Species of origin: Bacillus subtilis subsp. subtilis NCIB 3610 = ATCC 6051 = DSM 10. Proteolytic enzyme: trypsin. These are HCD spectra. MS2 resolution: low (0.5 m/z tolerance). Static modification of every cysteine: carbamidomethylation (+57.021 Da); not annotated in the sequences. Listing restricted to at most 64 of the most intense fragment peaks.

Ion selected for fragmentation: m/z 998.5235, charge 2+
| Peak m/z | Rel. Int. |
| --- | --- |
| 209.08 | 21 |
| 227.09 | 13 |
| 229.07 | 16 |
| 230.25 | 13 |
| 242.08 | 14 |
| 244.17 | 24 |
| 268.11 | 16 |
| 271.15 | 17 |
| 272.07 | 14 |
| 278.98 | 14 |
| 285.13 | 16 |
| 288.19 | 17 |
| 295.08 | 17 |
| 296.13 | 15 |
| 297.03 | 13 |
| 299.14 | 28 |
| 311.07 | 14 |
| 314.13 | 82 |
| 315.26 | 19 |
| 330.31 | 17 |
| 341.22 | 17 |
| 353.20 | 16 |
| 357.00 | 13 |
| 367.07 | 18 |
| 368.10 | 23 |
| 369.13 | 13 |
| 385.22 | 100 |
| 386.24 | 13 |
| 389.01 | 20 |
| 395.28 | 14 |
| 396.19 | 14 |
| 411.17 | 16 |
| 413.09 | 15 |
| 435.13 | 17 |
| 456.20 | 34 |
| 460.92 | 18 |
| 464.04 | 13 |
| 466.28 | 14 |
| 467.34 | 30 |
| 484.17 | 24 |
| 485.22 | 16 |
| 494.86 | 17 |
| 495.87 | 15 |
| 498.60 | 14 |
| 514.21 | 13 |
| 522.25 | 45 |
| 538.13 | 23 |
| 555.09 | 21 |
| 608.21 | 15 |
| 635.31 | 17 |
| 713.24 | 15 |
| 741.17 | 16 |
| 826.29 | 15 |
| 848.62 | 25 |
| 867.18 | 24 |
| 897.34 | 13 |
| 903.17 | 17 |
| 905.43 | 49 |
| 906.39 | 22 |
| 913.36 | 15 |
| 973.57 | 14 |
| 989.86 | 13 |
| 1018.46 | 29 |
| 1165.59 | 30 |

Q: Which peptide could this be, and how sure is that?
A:
* NAQAVAEM(+15.99)FIGNVISFLR (confidence 0.99)

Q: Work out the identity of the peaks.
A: 271.15: y2-NH3; 288.19: y2; 314.13: b3; 367.07: b4-H2O; 368.10: b4-NH3; 385.22: b4; 386.24: b4 isotope; 435.13: y3; 456.20: a5; 466.28: b5-H2O; 484.17: b5; 522.25: y4; 538.13: b6-NH3; 555.09: b6; 635.31: y5; 905.43: y8; 906.39: y8 isotope; 1018.46: y9; 1165.59: y10

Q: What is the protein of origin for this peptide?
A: Putative 2-hydroxyacid dehydrogenase YoaD (yoaD, O34815), residues 114 to 131.

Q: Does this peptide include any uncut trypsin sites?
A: No site was missed.

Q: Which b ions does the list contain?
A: b3, b4, b5 and b6.

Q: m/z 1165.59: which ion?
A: The peak at m/z 1165.59 belongs to y10, i.e. the last 10 residues (FIGNVISFLR), charge 1+.